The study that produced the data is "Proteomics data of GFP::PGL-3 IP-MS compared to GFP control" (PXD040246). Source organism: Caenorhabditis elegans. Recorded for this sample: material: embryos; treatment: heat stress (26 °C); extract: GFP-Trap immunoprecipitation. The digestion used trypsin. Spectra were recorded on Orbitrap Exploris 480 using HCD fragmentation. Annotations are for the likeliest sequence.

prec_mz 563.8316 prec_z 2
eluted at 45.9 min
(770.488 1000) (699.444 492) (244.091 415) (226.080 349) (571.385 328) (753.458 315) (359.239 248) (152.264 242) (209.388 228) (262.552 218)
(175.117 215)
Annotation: 175.12: y1; 226.08: b2-H2O; 244.09: b2; 359.24: y3; 571.39: y5; 699.44: y6; 753.46: y7-NH3; 770.49: y7
Proposed peptides:
1. ENIAQIVALR, probability 99%
Elemental formula: C49H87N15O15
Theoretical neutral mass: 1125.6506 Da
Backbone bonds with an ion: 6 of 9
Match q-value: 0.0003
Source protein: Endonuclease/exonuclease/phosphatase domain-containing protein (angl-1, A0A0M9JJ86)
Residues: 397-406
Organism: Caenorhabditis elegans